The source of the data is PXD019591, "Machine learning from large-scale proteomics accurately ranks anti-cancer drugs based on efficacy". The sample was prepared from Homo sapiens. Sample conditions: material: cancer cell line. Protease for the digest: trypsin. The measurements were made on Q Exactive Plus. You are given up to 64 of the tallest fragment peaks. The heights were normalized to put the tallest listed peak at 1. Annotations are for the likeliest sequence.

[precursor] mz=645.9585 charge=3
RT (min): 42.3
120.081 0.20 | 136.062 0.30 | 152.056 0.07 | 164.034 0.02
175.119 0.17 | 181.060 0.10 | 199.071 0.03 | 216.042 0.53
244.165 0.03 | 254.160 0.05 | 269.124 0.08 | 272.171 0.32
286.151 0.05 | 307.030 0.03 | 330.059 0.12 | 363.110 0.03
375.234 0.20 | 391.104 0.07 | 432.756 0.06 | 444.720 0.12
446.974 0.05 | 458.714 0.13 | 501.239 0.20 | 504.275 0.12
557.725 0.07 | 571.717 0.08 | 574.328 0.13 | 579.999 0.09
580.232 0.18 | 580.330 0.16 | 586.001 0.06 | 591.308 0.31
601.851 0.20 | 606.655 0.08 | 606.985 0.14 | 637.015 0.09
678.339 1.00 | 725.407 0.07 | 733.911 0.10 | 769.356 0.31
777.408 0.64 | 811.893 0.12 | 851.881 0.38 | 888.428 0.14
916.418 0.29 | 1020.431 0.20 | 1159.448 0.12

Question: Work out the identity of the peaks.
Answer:
| m/z | ion |
|---|---|
| 120.08 | imm. F |
| 175.12 | y1 |
| 199.07 | b2-NH3 |
| 216.04 | imm. Y(ph) |
| 254.16 | int RP |
| 269.12 | int PGN |
| 286.15 | int ER |
| 363.11 | int FY[Phospho]-CO |
| 375.23 | y3 |
| 391.10 | int FY[Phospho] |
| 458.71 | b8^2 |
| 501.24 | b4 |
| 504.28 | y4 |
| 571.72 | b9-NH3^2 |
| 580.23 | b9^2 |
| 591.31 | y5 |
| 678.34 | y6 |
| 769.36 | b7 |
| 777.41 | y7 |
| 851.88 | y14-H2O^2 |
| 888.43 | a8 |
| 916.42 | b8 |
| 1020.43 | y8 |
| 1159.45 | b9 |

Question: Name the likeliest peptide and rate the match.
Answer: SQERPGNFY[Phospho]VSSESIR
Probability: 0.99

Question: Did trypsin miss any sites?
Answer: The peptide contains none.

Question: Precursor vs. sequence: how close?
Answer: That is an error of +0.7 ppm, since the calculated m/z is 645.9581.

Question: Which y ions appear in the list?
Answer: y1, y3, y4, y5, y6, y7 and y8.

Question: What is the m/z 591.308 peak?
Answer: The peak at m/z 591.308 belongs to y5, i.e. the last 5 residues (SESIR), charge 1+.